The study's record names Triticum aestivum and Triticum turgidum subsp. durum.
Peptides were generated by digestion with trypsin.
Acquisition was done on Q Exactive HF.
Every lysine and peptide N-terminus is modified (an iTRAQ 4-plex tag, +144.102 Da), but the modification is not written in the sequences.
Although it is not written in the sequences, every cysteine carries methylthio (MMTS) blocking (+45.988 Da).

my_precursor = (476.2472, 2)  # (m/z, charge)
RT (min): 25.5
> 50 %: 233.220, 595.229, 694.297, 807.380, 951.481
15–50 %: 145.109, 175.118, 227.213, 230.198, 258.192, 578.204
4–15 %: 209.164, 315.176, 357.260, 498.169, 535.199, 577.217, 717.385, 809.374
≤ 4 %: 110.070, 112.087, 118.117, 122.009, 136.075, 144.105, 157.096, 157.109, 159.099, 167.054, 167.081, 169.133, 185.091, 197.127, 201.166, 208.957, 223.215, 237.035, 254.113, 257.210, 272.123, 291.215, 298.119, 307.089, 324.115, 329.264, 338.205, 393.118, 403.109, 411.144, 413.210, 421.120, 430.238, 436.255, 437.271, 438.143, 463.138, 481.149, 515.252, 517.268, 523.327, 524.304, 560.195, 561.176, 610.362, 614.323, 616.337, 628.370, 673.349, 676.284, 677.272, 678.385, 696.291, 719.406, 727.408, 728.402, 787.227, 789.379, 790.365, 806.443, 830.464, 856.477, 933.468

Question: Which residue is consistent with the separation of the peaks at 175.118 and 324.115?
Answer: The two peaks differ by 148.997; this matches cysteine (C) with methylthio (MMTS) blocking, residue mass 148.997.

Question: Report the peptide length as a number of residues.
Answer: The peptide has 7 residues.

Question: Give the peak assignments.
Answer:
mz,ion
175.118,y1 +R
324.115,y2 +C
411.144,y3 +S
595.229,y5 +PS
298.119,y5^2+
694.297,y6 +V
258.192,b1 +I
357.260,b2 +V
157.109,y1-H2O
307.089,y2-NH3
481.149,y4-NH3
577.217,y5-H2O
578.204,y5-NH3
676.284,y6-H2O
677.272,y6-NH3
610.362,b5-H2O
230.198,a1
329.264,a2
951.481,p
254.113,int. PSS-H2O
272.123,int. PSS
421.120,int. PSSC
112.087,Imm-R-NH3
145.109,cleaved tag

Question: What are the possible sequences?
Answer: IVPSSCR (0.99)

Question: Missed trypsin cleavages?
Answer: No, none.

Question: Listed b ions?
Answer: b1 and b2.